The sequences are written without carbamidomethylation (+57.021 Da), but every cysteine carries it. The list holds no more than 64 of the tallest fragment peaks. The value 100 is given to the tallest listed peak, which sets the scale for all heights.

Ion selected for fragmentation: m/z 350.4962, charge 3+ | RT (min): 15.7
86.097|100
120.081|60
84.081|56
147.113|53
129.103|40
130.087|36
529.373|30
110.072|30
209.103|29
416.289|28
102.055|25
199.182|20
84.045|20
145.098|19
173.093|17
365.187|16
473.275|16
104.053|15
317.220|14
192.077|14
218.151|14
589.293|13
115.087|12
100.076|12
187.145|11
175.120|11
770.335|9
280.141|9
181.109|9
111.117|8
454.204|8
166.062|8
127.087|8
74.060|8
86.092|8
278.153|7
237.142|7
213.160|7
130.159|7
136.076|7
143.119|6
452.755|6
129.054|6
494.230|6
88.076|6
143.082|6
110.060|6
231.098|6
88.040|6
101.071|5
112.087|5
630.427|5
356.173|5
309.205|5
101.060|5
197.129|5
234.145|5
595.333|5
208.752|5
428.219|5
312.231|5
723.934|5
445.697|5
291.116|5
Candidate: AAHFEESMK
Chance of being right: 99%
Alternatives: none
Mods: none; Chemical formula: C45H68N12O15S; Calculated mass: 1048.4648 Da; Mass error: +1.9 ppm; Intensity explained: 44%; Cleavages seen: 6 of 8; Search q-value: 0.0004; Neutral mass: 1048.467 Da
Marked peaks: 120.081: Imm-F | 84.081: Imm-K-NH3 | 147.113: y1 | 129.103: y1-H2O | 130.087: y1-NH3 | 110.072: Imm-H | 102.055: Imm-E | 84.045: Imm-E-H2O | 365.187: y3 | 104.053: Imm-M | 115.087: a2 | 770.335: y6 | 280.141: b3 | 454.204: y7²⁺ | 74.060: y1²⁺ | 278.153: y2 | 494.230: y4 | 143.082: b2 | 356.173: int(AHF)

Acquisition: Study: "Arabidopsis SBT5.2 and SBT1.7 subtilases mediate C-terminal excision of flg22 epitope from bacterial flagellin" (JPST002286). The sample: organism: Arabidopsis thaliana; strain: Columbia; material: submerged culture medium; genotype: wild type; medium: B5 liquid medium with 1% sucrose; extract: Lys-C/trypsin digest. Cleavage enzyme: trypsin. Acquired on Q Exactive with HCD.